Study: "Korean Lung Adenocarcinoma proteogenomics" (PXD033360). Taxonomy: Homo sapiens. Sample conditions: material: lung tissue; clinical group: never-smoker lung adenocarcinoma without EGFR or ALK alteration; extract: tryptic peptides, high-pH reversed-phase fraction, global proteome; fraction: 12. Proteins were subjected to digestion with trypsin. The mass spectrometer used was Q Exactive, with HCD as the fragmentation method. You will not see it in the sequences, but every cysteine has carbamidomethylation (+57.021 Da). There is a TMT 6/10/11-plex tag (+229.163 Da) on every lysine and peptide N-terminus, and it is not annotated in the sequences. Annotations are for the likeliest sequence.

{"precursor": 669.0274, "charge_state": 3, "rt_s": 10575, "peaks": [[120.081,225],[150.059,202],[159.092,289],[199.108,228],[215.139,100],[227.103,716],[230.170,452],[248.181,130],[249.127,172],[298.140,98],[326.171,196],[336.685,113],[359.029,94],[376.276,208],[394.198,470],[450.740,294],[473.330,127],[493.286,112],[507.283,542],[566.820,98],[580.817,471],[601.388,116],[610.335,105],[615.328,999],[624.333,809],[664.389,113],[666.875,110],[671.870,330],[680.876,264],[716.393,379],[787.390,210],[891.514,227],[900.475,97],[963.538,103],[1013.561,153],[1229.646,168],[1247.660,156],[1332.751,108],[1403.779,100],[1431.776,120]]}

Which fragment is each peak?
b9-H2O++: 615.328
b9++: 624.333
int. PE: 227.103
b7++: 507.283
b8++: 580.817
b5++: 394.198
whole tag: 230.170
b11++: 716.393
b10-H2O++: 671.870
b6++: 450.740
b10++: 680.876
int. PE-CO: 199.108
imm(F): 120.081
b5: 787.390
y1: 150.059
int. PEV: 326.171
y2: 249.127
b9-H2O: 1229.646
b9: 1247.660
b7: 1013.561
b11: 1431.776
b4++: 336.685
a11: 1403.779
int. APE: 298.140
b6: 900.475

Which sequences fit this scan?
RGNDDLLFSIAPEVVM
P(correct): 0.99
Other candidates: n/a

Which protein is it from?
Serine protease HTRA3 (HTRA3, P83110), residues 438 to 453.